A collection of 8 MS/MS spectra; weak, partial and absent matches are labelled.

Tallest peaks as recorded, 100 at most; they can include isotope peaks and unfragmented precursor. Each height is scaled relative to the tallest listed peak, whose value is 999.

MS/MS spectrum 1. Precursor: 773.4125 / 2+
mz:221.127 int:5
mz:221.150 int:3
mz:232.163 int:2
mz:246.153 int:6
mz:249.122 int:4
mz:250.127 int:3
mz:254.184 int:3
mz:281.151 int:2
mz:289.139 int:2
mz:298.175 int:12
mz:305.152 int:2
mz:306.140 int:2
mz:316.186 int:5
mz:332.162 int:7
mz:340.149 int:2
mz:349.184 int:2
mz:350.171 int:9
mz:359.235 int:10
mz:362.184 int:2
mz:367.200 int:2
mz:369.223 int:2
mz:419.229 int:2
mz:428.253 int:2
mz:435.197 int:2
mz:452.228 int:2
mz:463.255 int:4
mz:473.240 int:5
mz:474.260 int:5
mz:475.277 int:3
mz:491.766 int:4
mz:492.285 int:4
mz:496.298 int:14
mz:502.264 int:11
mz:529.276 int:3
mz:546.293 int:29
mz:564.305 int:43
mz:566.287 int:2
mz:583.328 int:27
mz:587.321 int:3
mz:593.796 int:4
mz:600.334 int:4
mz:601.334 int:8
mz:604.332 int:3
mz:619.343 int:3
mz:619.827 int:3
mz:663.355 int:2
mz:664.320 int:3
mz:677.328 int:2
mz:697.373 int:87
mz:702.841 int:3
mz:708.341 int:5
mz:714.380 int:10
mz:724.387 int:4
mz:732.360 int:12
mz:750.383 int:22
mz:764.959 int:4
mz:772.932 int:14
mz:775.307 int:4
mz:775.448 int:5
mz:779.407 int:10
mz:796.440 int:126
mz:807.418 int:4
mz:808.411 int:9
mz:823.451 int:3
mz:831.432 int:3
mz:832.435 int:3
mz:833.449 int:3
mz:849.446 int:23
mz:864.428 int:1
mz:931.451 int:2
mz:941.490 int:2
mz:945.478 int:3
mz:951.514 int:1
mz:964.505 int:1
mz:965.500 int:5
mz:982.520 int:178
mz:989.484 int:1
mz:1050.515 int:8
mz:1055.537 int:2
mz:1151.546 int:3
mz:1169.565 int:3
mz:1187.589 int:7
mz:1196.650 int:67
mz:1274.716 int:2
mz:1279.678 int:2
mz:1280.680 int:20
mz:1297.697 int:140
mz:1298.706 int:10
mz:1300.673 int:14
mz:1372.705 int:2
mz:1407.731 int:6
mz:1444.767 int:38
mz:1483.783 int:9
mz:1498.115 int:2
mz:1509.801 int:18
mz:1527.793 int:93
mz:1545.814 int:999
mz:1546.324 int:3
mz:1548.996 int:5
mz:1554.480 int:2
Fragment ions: 221.127 = a2; 246.153 = y2; 249.122 = b2; 298.175 = internal-TK(+86.04)-H2O; 316.186 = internal-TK(+86.04); 332.162 = b3-H2O; 350.171 = b3; 359.235 = y3; 463.255 = internal-FTK(+86.04); 473.240 = b7-H2O++; 491.766 = y8++; 496.298 = y4; 502.264 = internal-TK(+86.04)W; 546.293 = b4-H2O; 564.305 = b4; 583.328 = y5; 601.334 = internal-TK(+86.04)WV; 697.373 = y6; 714.380 = y11-NH3++; 750.383 = b5; 779.407 = y7-NH3; 796.440 = y7; 831.432 = b6-H2O; 832.435 = b6-H2O isotope; 849.446 = b6; 945.478 = b7-H2O; 964.505 = y8-H2O; 965.500 = y8-NH3; 982.520 = y8; 1050.515 = b8; 1169.565 = b9-H2O; 1187.589 = b9; 1196.650 = y9; 1279.678 = y10-H2O; 1280.680 = y10-NH3; 1297.697 = y10; 1298.706 = y10 isotope; 1300.673 = b10; 1444.767 = y11; 1545.814 = parent
Rank 1: TFTK(+86.04)WVNSHLAR 0.90
Calculated mass: 1544.8100 Da
Error: +0.3 ppm
Order not fixed by the main ion series: A11-R12

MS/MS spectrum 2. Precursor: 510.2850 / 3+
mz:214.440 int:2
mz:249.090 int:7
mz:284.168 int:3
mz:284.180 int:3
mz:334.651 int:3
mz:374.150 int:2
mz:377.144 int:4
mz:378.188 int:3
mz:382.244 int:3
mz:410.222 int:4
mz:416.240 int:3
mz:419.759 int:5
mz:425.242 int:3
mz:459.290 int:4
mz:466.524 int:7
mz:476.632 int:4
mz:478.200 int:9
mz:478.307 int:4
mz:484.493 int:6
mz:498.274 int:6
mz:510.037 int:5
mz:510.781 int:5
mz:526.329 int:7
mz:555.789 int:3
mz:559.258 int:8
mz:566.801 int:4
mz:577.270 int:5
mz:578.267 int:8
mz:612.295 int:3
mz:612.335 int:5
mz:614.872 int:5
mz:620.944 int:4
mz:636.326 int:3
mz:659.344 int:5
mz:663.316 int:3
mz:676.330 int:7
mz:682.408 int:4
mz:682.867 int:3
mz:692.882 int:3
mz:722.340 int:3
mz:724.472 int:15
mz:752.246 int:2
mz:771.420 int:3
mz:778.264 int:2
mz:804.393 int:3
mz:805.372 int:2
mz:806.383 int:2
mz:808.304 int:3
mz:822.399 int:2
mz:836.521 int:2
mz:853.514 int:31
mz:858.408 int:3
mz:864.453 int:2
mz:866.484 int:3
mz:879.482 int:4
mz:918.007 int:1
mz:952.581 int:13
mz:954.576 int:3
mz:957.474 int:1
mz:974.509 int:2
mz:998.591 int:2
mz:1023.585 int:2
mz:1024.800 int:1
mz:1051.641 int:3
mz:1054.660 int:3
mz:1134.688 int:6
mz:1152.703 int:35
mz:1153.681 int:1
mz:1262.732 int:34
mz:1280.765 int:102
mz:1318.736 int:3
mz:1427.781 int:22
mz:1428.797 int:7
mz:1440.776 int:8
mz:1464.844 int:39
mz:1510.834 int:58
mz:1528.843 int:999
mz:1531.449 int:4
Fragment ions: 249.090 = b2; 284.168 = y2; 377.144 = b3; 478.200 = b4; 526.329 = y8++; 559.258 = b5-H2O; 566.801 = b9++; 577.270 = b5; 612.335 = b6-CH4SO; 676.330 = b6; 682.867 = b11-H2O++; 724.472 = y5; 805.372 = b7; 853.514 = y6; 952.581 = y7; 1051.641 = y8; 1134.688 = y9-H2O; 1152.703 = y9; 1262.732 = y10-H2O; 1280.765 = y10; 1318.736 = b11-CH4SO; 1427.781 = y11; 1528.843 = parent
Rank 1: TM(+15.99)QTVVEK(+86.04)LLHK 0.85
Calculated mass: 1527.8331 Da
Error: +0.1 ppm
Peptide ends: one end was not made by the enzyme
Order not fixed by the main ion series: K8-L9, H11-K12

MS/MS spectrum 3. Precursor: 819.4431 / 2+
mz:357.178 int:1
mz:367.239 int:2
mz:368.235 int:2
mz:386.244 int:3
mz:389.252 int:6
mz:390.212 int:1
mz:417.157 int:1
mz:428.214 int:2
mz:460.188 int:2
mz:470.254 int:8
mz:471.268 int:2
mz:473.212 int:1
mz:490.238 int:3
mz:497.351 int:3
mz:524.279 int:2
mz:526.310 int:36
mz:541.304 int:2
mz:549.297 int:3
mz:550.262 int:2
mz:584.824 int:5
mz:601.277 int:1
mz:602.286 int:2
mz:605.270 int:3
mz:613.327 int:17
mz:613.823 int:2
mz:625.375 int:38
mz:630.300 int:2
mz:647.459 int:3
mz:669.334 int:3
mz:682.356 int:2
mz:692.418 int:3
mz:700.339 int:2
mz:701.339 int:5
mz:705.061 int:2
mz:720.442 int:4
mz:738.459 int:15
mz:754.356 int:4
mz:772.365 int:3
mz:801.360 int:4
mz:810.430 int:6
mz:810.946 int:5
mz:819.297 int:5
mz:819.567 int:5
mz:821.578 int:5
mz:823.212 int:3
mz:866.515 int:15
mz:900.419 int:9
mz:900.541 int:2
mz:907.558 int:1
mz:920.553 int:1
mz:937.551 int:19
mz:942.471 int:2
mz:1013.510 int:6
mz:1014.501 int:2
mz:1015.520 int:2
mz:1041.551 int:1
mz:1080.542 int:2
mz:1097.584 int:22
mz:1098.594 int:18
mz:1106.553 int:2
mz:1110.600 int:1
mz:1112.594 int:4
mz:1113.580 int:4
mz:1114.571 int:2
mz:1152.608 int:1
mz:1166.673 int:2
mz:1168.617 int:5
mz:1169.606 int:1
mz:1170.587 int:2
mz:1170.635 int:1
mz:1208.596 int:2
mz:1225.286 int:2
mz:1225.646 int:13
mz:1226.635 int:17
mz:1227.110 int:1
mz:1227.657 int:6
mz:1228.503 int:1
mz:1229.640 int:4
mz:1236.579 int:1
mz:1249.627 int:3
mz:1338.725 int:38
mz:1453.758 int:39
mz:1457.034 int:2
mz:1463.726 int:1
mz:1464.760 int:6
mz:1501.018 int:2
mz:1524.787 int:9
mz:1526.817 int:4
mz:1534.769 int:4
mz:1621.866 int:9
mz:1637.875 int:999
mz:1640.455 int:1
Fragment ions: 389.252 = y2; 470.254 = b5; 526.310 = y3; 541.304 = b6; 549.297 = y8++; 584.824 = y9++; 613.327 = y10++; 613.823 = y10++ isotope; 625.375 = y4; 738.459 = y5; 754.356 = b8-H2O; 772.365 = b8; 810.430 = parent-H2O++; 866.515 = y6; 900.419 = b9; 937.551 = y7; 1013.510 = b10; 1080.542 = y8-NH3; 1097.584 = y8; 1098.594 = y8 isotope; 1168.617 = y9; 1208.596 = y10-NH3; 1225.646 = y10; 1249.627 = b12; 1338.725 = y11; 1453.758 = y12; 1524.787 = y13; 1637.875 = parent
Rank 1: LADIGAC(+57.02)AQIVHK(+86.04)R 0.90
Calculated mass: 1636.8719 Da
Error: -0.2 ppm
Order not fixed by the main ion series: K13-R14

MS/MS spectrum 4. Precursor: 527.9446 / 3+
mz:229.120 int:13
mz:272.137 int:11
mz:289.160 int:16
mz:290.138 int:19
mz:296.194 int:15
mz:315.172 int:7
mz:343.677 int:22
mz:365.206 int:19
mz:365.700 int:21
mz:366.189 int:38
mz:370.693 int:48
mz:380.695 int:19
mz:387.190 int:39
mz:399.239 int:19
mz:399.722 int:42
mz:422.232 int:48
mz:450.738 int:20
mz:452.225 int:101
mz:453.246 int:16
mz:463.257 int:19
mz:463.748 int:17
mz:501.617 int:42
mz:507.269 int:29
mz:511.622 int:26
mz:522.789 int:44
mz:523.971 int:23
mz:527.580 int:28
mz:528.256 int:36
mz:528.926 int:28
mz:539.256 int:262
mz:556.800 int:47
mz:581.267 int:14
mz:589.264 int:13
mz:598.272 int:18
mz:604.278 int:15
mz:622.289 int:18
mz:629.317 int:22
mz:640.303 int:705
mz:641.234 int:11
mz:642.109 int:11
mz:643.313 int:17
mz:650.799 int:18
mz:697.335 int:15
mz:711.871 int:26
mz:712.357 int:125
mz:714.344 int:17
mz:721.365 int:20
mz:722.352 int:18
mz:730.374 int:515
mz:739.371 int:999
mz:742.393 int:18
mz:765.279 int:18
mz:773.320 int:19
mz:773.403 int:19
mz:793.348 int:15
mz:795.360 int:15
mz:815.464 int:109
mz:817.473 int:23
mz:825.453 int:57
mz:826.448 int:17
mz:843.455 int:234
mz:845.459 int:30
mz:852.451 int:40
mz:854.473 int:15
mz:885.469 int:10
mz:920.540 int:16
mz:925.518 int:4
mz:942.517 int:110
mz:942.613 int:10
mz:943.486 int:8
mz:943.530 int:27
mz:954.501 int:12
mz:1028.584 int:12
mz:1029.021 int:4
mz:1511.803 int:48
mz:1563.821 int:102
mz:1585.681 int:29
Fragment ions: 272.137 = y2-NH3; 289.160 = y2; 387.190 = b3; 422.232 = b7++; 452.225 = y3; 463.257 = b8-NH3++; 539.256 = y4; 556.800 = b10-H2O++; 622.289 = y5-H2O; 629.317 = b5; 640.303 = y5; 712.357 = b6-H2O; 721.365 = y6-H2O; 722.352 = y6-NH3; 730.374 = b6; 739.371 = y6; 815.464 = a7; 825.453 = b7-H2O; 843.455 = b7; 852.451 = y7; 942.517 = b8
Rank 1: K(+72.02)GEKNTIVTSYNR 0.60; else KGEK(+72.02)NTIVTSYNR 0.15

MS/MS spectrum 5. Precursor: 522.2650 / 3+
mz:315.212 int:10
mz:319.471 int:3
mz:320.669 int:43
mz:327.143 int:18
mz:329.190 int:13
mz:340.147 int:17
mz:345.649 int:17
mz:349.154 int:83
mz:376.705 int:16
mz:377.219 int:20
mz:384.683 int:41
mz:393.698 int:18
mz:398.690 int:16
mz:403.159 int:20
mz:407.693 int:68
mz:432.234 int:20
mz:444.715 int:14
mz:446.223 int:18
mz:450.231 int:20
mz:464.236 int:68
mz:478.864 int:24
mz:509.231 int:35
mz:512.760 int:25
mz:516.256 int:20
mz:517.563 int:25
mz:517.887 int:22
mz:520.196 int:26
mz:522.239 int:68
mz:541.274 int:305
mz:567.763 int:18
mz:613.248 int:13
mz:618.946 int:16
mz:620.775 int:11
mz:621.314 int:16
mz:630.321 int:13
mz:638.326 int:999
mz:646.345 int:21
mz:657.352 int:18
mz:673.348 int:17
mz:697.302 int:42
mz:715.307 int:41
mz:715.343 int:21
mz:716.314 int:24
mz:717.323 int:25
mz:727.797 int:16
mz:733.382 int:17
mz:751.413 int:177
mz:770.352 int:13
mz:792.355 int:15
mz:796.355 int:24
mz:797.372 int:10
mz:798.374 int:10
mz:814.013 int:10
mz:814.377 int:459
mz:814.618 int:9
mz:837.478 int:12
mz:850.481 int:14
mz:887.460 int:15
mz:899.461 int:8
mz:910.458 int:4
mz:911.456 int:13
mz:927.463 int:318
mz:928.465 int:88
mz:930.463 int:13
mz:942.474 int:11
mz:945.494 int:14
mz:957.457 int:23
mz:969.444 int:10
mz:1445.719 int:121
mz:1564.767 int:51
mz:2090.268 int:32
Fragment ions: 329.190 = y3; 349.154 = b5-H2O++; 398.690 = b6-H2O++; 407.693 = b6++; 464.236 = b7++; 512.760 = b8++; 516.256 = parent-H2O+++; 541.274 = y5; 638.326 = y6; 697.302 = b5-H2O; 715.307 = b5; 716.314 = b5 isotope; 751.413 = y7; 814.377 = b6; 850.481 = y8; 927.463 = b7; 928.465 = b7 isotope
Rank 1: DHM(+15.99)K(+86.04)TVLPPDGPR 0.40

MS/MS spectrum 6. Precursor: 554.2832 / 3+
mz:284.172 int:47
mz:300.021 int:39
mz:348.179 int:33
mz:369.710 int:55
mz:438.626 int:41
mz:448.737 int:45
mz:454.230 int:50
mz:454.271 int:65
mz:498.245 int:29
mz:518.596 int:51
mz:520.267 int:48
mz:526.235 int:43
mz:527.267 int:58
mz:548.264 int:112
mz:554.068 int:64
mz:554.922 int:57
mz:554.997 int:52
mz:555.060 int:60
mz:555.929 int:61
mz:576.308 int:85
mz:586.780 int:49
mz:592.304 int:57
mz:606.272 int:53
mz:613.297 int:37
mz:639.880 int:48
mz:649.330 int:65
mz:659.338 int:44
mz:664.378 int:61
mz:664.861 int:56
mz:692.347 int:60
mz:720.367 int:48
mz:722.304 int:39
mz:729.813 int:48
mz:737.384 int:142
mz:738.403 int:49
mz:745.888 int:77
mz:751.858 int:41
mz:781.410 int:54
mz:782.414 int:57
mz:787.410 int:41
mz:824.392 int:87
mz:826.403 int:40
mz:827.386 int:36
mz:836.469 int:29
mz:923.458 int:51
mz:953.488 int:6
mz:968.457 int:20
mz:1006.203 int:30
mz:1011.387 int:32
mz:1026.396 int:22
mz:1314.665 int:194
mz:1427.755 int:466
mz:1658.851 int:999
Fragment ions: 284.172 = y2; 454.230 = internal-PENL; 520.267 = y12+++; 576.308 = y9++; 649.330 = y10-NH3++; 720.367 = y6-NH3; 737.384 = y6; 824.392 = b6; 836.469 = y7; 923.458 = b7; 1314.665 = y10; 1427.755 = y11
Rank 1: TMIYK(+72.02)DVPENLHK at M+1 0.90
Calculated mass: 1658.8338 Da
Order not fixed by the main ion series: K5-D6, P8-L11, H12-K13

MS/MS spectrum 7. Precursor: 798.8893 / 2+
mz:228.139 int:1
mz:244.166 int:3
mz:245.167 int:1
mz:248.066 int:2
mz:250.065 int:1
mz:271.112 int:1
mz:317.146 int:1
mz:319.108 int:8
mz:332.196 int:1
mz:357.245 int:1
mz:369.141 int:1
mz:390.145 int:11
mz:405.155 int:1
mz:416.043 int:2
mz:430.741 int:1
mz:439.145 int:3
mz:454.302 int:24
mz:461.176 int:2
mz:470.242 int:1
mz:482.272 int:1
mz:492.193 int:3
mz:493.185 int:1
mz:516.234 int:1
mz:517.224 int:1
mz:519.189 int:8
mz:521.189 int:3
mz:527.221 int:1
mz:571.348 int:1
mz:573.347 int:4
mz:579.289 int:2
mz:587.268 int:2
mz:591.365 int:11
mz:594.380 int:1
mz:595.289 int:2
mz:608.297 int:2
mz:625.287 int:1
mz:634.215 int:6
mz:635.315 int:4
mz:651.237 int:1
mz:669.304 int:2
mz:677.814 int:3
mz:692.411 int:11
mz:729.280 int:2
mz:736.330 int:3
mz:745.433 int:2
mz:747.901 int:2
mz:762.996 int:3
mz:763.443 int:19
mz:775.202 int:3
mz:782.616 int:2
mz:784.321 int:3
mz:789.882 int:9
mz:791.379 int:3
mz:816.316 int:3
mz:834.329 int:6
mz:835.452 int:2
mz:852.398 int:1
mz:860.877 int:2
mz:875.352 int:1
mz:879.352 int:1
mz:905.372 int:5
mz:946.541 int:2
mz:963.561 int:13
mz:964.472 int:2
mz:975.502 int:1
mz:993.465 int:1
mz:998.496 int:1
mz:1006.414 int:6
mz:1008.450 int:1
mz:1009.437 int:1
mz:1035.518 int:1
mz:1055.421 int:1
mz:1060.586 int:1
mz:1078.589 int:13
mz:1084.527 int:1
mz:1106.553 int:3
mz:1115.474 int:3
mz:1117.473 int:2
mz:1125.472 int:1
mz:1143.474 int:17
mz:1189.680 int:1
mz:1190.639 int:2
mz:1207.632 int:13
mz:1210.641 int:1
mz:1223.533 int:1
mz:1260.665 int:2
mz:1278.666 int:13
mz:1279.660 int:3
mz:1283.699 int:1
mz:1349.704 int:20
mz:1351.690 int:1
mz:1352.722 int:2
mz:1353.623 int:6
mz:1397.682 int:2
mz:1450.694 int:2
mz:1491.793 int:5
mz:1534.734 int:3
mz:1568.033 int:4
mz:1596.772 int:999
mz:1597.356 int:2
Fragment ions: 244.166 = y2; 245.167 = y2 isotope; 319.108 = b3; 357.245 = y3; 390.145 = b4; 454.302 = y4; 519.189 = b5; 591.365 = y5; 634.215 = b6; 692.411 = y6; 745.433 = y7-H2O; 763.443 = y7; 789.882 = parent-H2O++; 816.316 = b7-H2O; 834.329 = b7; 905.372 = b8; 946.541 = y8-NH3; 963.561 = y8; 1006.414 = b9; 1060.586 = y9-H2O; 1078.589 = y9; 1115.474 = a10; 1125.472 = b10-H2O; 1143.474 = b10; 1207.632 = y10; 1260.665 = y11-H2O; 1278.666 = y11; 1279.660 = y11 isotope; 1349.704 = y12; 1596.772 = parent
Rank 1: SC(+57.02)AAEDK(+72.02)ATHPLPK 0.40

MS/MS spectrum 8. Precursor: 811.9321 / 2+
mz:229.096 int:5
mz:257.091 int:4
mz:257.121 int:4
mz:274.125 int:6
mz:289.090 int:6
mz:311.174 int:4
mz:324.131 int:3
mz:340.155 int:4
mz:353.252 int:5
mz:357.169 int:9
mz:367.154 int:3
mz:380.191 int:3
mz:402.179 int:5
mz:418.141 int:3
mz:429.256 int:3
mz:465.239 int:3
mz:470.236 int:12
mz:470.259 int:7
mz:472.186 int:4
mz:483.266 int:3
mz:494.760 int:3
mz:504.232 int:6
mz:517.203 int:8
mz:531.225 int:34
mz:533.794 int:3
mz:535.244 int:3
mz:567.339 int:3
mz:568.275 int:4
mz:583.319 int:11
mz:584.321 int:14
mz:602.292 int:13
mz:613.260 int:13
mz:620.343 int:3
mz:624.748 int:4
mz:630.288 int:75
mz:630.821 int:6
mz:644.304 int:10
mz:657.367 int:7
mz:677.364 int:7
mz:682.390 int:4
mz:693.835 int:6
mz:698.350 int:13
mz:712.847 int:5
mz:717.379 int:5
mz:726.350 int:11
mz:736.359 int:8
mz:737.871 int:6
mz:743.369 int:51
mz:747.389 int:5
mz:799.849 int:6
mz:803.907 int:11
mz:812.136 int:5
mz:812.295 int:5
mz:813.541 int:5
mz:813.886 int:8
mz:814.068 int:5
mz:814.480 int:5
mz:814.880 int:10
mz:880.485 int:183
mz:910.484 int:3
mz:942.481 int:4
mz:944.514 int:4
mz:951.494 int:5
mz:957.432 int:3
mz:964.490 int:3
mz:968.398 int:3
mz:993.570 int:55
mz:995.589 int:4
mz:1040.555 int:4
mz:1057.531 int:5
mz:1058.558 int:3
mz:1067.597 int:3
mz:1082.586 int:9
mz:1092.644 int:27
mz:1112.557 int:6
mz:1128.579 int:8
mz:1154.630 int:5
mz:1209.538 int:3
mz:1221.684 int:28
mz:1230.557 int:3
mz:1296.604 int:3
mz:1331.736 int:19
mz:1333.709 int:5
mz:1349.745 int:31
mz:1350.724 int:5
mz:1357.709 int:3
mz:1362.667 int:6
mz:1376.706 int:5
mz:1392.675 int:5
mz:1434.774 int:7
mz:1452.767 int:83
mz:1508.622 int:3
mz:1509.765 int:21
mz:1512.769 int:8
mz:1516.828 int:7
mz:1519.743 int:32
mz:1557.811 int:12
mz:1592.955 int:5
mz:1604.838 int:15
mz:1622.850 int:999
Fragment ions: 274.125 = b2; 324.131 = internal-HEG; 380.191 = internal-IHE; 402.179 = b3; 418.141 = internal-C(+57.02)QE; 470.236 = y4; 470.259 = internal-QEVL; 517.203 = internal-C(+57.02)QEV; 531.225 = b4; 583.319 = y5; 602.292 = a5; 613.260 = b5-NH3; 630.288 = b5; 677.364 = internal-PK(+72.02)IHE; 726.350 = b6-NH3; 743.369 = b6; 880.485 = y7; 993.570 = y8; 1040.555 = b8; 1092.644 = y9; 1221.684 = y10; 1331.736 = y11-H2O; 1349.745 = y11; 1509.765 = y12; 1622.850 = parent
Rank 1: IC(+57.02)QEVLPK(+72.02)IHEGK 0.90
Calculated mass: 1621.8498 Da
Error: -0.1 ppm
Order not fixed by the main ion series: P7-K8, H10-K13

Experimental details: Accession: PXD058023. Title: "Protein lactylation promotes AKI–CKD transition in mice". The material is from Mus musculus. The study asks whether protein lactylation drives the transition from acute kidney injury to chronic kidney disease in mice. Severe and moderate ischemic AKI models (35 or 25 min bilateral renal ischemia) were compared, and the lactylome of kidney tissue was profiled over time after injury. Digestion: trypsin. Measurements were performed with timsTOF Pro as the instrument. Where isotope peaks gave a fragment's charge, it was converted to its singly charged m/z.